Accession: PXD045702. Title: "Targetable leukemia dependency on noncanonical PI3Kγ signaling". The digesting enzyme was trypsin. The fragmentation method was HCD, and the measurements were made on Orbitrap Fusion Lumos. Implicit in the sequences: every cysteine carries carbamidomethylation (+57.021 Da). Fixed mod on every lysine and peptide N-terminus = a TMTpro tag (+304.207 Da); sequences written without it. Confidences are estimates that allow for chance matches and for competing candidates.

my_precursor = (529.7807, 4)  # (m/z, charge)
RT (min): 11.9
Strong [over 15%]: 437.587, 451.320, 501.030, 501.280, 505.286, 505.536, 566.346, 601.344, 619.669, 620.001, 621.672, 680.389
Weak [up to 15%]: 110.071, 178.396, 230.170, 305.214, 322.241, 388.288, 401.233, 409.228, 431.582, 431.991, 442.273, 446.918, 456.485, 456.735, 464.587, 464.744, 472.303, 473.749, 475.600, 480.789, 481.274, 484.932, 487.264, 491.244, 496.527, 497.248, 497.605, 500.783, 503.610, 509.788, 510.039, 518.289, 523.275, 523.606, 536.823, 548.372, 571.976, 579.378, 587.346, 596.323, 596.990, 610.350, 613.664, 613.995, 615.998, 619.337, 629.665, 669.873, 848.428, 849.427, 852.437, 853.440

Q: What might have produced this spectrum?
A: HKS(ph)EEHNDK (0.99)

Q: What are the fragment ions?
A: 505.536 [p-H3PO4++++ isotope]; 505.286 [p-H3PO4++++]; 601.344 [b5-H3PO4++]; 680.389 [y3+]; 566.346 [y2+]; 451.320 [y1+]; 110.071 [Imm-H]; 536.823 [b4-H3PO4++]; 409.228 [y4++]; 305.214 [whole tag]; 669.873 [b6-H3PO4++]; 464.744 [y5-H2O++]; 473.749 [y5++]; 472.303 [b3-H3PO4++]; 442.273 [b1+]

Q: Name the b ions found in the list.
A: b1.